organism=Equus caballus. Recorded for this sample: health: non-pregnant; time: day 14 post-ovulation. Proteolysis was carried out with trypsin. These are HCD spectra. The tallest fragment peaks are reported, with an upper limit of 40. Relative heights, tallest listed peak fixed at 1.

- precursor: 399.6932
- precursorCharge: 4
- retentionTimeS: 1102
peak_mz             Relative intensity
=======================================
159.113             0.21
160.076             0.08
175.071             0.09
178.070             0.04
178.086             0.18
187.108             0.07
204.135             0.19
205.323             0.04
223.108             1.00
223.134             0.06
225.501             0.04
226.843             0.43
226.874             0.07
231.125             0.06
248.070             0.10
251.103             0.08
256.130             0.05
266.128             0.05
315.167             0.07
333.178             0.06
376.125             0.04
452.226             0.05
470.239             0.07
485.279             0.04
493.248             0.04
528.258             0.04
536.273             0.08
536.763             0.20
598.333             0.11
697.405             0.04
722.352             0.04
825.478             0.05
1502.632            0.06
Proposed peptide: SYSSVSC(cam)QVKHQ(deam)GK - confident, 99%
Mods: carbamidomethylation on C7 and deamidation on Q12
Formula: C66H106N20O24S
Theoretical neutral mass: 1594.7410 Da
Bonds covered: 8 of 13
Observed mass: 1594.744 Da
Annotation: internal SS 175.07, y2-NH3+ 187.11, y2+ 204.14, a2+ 223.11, internal SC(cam) 248.07, b2+ 251.10, y3-H2O+ 315.17, y3+ 333.18, y4-H2O+ 452.23, y4+ 470.24, y8++ 493.25, y9-NH3++ 528.26, y9++ 536.76, y5+ 598.33, y6+ 697.41